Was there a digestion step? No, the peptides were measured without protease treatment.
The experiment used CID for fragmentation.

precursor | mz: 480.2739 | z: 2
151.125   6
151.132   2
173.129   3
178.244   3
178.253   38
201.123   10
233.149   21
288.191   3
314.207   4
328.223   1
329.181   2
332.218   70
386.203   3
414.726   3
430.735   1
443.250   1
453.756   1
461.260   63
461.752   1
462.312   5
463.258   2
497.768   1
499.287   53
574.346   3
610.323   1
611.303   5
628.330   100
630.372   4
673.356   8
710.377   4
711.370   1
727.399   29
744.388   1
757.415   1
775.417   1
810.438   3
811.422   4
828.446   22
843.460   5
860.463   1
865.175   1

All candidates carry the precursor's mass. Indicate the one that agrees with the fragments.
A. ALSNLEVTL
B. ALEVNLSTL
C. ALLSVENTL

Candidate A: ALSNLEVTL. Per candidate, the matched b and y ions number 10 for A, 4 for B and 4 for C.

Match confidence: very strong, 99%
Fragment assignments:
173.13 → int LS-CO
201.12 → int LS
233.15 → y2
314.21 → y3-H2O
332.22 → y3
386.20 → b4
443.25 → y4-H2O
461.26 → y4
499.29 → b5
574.35 → y5
610.32 → b6-H2O
611.30 → b6-NH3
628.33 → b6
710.38 → b7-NH3
727.40 → b7
757.42 → y7-H2O
775.42 → y7
810.44 → b8-H2O
811.42 → b8-NH3
828.45 → b8
Likely co-fragmented peptide: FLPESVAVV (2+), giving y3 288.19, b6 673.36, b7 744.39, b8 843.46